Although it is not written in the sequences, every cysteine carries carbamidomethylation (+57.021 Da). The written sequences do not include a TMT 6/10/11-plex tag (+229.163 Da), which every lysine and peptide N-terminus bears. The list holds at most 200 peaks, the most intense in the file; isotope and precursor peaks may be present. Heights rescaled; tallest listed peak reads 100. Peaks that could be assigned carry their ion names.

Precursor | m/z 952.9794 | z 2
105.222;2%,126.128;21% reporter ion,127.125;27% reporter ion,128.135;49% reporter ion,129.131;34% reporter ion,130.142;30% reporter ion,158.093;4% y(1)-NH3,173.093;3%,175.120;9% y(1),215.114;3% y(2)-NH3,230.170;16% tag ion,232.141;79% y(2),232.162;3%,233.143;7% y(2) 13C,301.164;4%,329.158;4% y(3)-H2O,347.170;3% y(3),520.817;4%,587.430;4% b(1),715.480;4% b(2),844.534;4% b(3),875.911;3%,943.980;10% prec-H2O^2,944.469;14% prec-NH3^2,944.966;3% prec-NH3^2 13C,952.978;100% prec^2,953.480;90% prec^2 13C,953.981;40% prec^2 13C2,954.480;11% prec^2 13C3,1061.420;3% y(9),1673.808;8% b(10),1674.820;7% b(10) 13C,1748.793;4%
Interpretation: KQESHCICGN[+0.9840]GR (very strong)
Molecular formula: C71[13C]8H131N23[15N]2O25S2
Precursor error: +2.3 ppm
Intensity explained: 96%
Backbone bonds with an ion: 6 of 11
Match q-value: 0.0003
Protein match: Alpha-2-macroglobulin (A2M, A0ABI7YCN6)
Protein positions: 832-843
Observed mass: 1903.944 Da
Residues whose order the peaks leave open: S4-G9

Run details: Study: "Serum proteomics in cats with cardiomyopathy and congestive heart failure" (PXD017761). Biological source: Felis catus. The study looks for serum protein biomarkers of feline primary cardiomyopathy with congestive heart failure. Serum from cats with cardiomyopathy and congestive heart failure, cats with asymptomatic cardiomyopathy and healthy cats was compared by TMT-based quantitative proteomics. Each run is a TMT sixplex pool of five samples plus a pooled internal standard. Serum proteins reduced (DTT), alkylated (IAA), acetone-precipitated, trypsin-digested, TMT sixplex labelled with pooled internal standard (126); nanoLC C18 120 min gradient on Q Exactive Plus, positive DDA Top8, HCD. Protein digestion was performed with trypsin.